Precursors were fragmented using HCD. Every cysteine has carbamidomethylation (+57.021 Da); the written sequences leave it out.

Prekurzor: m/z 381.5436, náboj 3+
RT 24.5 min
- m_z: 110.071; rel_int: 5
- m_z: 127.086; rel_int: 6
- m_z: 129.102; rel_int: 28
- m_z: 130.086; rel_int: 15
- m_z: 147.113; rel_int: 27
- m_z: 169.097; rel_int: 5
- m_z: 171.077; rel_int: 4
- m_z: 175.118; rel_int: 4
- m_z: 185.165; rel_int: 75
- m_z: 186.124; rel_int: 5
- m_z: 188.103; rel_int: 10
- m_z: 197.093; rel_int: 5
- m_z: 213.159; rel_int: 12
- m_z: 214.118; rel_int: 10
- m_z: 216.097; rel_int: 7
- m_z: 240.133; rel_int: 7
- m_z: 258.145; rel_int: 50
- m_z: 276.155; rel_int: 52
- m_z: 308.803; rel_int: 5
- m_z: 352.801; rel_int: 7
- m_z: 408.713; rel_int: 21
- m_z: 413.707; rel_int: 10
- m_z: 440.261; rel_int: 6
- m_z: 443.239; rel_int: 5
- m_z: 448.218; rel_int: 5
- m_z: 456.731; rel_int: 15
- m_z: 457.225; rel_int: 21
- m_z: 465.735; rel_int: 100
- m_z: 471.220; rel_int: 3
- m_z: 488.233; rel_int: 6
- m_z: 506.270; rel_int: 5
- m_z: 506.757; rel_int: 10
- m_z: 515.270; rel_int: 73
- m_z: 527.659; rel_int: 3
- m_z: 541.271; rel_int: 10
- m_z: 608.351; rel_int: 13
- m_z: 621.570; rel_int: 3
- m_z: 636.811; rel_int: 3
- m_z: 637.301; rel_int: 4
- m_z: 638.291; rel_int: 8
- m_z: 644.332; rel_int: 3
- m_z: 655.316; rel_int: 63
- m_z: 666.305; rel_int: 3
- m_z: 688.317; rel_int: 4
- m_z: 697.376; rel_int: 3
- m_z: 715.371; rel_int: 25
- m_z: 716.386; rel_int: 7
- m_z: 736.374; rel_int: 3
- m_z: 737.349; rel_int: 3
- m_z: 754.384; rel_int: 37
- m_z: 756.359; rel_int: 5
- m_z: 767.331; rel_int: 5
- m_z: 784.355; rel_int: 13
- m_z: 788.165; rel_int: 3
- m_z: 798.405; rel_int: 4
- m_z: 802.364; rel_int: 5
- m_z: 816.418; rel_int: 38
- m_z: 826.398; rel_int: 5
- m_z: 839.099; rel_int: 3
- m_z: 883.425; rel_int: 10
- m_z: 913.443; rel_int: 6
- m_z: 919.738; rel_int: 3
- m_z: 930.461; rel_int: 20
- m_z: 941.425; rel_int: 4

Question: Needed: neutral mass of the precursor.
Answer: Take the m/z, subtract 1.00728, multiply what remains by 3, and you get 1141.609 Da.

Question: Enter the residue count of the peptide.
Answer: 10 residues long.

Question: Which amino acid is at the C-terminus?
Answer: It is lysine (K).

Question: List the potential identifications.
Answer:
1) IVNTARPDEK (99%)

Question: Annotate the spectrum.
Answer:
mz,ion
147.11,y1
276.16,y2
488.23,y4
644.33,y5
715.37,y6
816.42,y7
408.71,y7++
930.46,y8
465.74,y8++
515.27,y9++
213.16,b2
129.10,y1-H2O
130.09,y1-NH3
258.15,y2-H2O
798.41,y7-H2O
913.44,y8-NH3
456.73,y8-H2O++
457.23,y8-NH3++
506.27,y9-H2O++
506.76,y9-NH3++
185.17,a2
186.12,internal VN-CO
188.10,internal NT-CO
214.12,internal VN
216.10,internal NT

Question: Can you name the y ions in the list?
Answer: y1, y2, y4, y5, y6, y7, y8 and y9.

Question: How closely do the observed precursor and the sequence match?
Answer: The error is -0.1 ppm relative to the theoretical m/z of 381.5437.